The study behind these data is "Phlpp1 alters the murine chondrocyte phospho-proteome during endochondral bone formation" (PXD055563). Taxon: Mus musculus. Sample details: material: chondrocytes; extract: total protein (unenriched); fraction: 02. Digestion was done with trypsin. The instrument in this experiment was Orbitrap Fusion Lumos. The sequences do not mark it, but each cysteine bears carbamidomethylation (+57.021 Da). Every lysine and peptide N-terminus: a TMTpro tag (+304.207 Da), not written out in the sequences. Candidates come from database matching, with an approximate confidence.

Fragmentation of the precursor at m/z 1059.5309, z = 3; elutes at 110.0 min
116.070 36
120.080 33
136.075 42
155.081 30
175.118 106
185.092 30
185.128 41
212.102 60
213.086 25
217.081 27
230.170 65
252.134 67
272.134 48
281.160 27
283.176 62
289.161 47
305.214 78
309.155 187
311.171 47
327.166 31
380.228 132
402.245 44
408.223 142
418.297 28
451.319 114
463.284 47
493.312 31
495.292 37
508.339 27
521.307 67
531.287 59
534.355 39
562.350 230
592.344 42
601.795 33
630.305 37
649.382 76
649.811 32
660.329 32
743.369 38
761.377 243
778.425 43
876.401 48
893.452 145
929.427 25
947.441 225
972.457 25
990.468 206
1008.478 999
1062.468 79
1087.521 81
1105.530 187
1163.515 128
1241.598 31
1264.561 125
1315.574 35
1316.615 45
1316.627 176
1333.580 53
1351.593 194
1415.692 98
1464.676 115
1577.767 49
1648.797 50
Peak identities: 175.118 y_1, 289.161 y_2, 402.245 y_3, 531.287 y_4, 660.329 y_5, 761.377 y_6, 876.401 y_7, 947.441 y_8, 1062.468 y_9, 1163.515 y_10, 1264.561 y_11, 1351.593 y_12, 1464.676 y_13, 1577.767 y_14, 1648.797 y_15, 463.284 b_2, 562.350 b_3, 649.382 b_4, 778.425 b_5, 893.452 b_6, 1008.478 b_7, 1105.530 b_8, 1316.627 b_11, 1415.692 b_12, 272.134 y_2-NH3, 743.369 y_6-H2O, 929.427 y_8-H2O, 1333.580 y_12-H2O, 990.468 b_7-H2O, 1087.521 b_8-H2O, 1241.598 b_10-H2O, 534.355 a_3, 155.081 internal PG, 185.092 internal DP-CO, 185.128 internal IA, 212.102 internal PGG, 213.086 internal DP, 217.081 internal SE, 252.134 internal PPG, 309.155 internal PPGG, 311.171 internal PGGV, 408.223 internal PPGGV, 495.292 internal PGGVIA, 521.307 internal PPGGVI, 305.214 tag ion
Best hit: GTVSEDDPPGGVIAILSTTDADTEEINR (prob. 99%)
Modified residues: only the fixed ones
Formula: C127[13C]7H219N33[15N]2O53
Mass error: +0.5 ppm
From protein: FAT atypical cadherin 1 (Fat1, A0A1L1SQU7)
Protein positions: 2950-2977